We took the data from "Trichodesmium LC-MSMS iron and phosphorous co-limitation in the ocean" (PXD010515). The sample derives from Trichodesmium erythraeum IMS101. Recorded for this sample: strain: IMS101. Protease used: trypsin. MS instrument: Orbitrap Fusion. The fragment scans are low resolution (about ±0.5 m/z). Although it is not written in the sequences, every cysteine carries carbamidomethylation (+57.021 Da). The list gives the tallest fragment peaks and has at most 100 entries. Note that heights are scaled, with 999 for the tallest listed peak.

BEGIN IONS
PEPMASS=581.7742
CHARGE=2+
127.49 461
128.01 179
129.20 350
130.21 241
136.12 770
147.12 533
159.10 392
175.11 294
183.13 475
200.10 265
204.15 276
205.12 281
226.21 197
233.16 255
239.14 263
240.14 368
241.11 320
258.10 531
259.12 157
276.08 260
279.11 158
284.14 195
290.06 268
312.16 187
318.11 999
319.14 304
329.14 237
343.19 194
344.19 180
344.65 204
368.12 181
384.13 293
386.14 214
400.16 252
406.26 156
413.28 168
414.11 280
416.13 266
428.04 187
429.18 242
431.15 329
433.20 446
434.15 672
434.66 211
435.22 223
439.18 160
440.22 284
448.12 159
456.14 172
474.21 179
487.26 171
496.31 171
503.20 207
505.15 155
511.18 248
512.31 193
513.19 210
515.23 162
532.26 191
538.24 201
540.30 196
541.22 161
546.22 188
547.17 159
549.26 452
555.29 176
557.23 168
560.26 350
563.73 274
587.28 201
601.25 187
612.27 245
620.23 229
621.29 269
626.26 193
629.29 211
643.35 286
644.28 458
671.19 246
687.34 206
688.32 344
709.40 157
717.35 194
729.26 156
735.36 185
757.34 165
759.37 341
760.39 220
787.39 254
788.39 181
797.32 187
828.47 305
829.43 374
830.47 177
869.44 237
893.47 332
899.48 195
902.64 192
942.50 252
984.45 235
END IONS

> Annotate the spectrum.
147.12 y(2), 276.08 y(3), 205.12 b(2), 318.11 b(3), 431.15 b(4), 560.26 b(5), 688.32 b(6), 759.37 b(7), 386.14 y(4)-H2O, 413.28 b(4)-H2O, 869.44 b(8)-H2O, 290.06 a(3)

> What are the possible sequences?
1. M[+15.9949]GLIEQAQEAG (99%)

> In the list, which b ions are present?
b2, b3, b4, b5, b6 and b7.

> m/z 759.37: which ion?
The signal at m/z 759.37 corresponds to b(7), namely the first 7 residues (MGLIEQA), charge 1+.

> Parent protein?
Glycosyl transferase, group 1 (Tery_3818, Q10Y12), residues 387 to 397.